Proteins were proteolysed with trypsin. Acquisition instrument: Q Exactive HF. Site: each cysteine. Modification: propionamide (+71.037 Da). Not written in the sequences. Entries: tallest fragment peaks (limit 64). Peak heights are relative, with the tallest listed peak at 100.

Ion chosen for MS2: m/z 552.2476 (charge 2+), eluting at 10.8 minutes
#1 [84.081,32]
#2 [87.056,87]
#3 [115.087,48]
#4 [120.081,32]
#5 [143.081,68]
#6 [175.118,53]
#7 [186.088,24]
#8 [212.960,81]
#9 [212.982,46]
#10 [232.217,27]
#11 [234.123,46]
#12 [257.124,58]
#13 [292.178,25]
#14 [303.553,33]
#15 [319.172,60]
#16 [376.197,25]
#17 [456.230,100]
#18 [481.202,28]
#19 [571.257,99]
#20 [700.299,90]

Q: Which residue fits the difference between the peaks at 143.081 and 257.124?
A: Observed 114.043, residue mass 114.043, matched to asparagine (N).

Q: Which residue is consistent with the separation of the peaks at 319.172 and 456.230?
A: Between the peaks lies a gap of 137.058, matching histidine (H), for which the residue mass is 137.059.

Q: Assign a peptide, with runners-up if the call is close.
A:
* AANFEN[Deamidated]HSGR (99%)

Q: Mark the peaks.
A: 87.06 N immonium | 115.09 a2+ | 120.08 F immonium | 143.08 b2+ | 175.12 y1+ | 186.09 internal-AN | 257.12 b3+ | 319.17 y3+ | 456.23 y4+ | 571.26 y5+ | 700.30 y6+

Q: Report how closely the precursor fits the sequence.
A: Using the theoretical m/z of 552.2469, one obtains an error of +1.3 ppm.